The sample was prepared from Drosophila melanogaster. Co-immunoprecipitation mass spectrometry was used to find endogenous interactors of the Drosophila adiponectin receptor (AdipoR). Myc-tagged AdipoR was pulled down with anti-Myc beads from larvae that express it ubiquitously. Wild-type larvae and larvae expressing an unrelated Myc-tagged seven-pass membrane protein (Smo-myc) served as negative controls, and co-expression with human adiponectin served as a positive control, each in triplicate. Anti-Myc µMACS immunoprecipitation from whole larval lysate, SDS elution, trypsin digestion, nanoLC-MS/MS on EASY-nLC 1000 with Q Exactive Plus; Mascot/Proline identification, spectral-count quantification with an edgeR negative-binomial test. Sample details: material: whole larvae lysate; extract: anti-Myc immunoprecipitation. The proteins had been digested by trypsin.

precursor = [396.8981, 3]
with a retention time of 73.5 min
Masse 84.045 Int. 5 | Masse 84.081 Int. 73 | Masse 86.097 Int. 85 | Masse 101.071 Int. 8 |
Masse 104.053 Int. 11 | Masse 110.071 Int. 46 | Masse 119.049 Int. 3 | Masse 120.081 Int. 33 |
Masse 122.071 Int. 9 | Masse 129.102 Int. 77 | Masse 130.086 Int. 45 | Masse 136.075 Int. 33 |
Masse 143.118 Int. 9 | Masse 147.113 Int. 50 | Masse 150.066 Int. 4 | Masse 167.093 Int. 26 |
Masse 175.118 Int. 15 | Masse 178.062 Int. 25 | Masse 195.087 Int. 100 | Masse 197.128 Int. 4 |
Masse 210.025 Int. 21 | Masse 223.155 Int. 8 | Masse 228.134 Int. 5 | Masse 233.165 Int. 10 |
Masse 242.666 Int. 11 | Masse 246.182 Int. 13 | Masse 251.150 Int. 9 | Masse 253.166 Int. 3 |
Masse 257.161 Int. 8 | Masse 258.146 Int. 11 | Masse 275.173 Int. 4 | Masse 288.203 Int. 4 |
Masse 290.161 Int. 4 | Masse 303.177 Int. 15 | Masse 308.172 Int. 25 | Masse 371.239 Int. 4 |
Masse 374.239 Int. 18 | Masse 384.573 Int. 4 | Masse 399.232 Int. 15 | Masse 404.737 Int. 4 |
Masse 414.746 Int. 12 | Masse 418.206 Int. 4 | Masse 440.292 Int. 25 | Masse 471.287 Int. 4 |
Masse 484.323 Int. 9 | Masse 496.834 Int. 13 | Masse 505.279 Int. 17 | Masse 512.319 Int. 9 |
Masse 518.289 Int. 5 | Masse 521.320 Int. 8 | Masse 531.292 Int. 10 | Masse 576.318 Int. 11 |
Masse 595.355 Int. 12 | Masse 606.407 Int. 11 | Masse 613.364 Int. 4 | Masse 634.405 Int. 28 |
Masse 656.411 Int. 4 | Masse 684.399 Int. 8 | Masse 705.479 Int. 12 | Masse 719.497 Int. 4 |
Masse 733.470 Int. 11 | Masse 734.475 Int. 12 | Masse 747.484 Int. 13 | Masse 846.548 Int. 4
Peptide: IRELTAMVQK
Chance of being right: 99%
Modifications: none
Formula: C51H93N15O15S
Error: +2.4 ppm
Bond coverage: 7 of 9
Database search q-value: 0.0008
Order not fixed by the main ion series: I1-E3
What each peak is: 84.045: imm(E-H2O), 84.081: imm(K-NH3), 86.097: imm(L/I), 101.071: imm(Q), 104.053: imm(M), 129.102: y1-H2O, 130.086: y1-NH3, 147.113: y1, 253.166: b2-NH3, 257.161: y2-H2O, 258.146: y2-NH3, 275.173: y2, 371.239: a3, 374.239: y3, 399.232: b3, 484.323: a4, 505.279: y4, 512.319: b4, 576.318: y5, 595.355: b5-H2O, 613.364: b5, 656.411: a6, 684.399: b6